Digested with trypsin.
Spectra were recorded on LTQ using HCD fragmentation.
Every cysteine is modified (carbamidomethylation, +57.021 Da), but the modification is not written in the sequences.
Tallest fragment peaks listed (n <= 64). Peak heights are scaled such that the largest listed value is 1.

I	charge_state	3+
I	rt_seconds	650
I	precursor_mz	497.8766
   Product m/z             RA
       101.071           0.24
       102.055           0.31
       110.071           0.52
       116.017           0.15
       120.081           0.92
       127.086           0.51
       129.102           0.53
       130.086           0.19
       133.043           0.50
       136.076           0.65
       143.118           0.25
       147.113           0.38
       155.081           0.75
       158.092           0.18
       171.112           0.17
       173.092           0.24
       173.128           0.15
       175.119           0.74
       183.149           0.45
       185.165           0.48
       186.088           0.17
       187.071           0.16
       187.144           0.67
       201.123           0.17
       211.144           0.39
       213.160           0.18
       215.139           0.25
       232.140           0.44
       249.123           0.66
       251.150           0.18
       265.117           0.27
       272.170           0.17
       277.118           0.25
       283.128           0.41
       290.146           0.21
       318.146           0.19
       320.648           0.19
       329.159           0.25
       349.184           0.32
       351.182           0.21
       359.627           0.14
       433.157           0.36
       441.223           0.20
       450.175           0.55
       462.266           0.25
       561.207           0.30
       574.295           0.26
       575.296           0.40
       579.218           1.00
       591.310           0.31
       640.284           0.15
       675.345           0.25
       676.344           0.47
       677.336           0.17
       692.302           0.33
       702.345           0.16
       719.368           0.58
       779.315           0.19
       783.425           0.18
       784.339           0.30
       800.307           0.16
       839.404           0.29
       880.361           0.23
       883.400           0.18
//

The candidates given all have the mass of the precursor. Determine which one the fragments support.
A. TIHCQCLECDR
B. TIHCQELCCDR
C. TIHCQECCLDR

Option A: TIHCQCLECDR. Number of matched b and y ions: 9 for A, 6 for B and 5 for C.

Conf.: 99%
Explained peaks: 175.119 -> y1 +R; 290.146 -> y2 +D; 450.175 -> y3 +C; 579.218 -> y4 +E; 692.302 -> y5 +L; 215.139 -> b2 +TI; 640.284 -> b5 +HCQ; 320.648 -> b5^2; 800.307 -> b6 +C; 158.092 -> y1-NH3; 561.207 -> y4-H2O; 187.144 -> a2; 101.071 -> Imm-Q; 102.055 -> Imm-E; 110.071 -> Imm-H; 133.043 -> Imm-C(cam)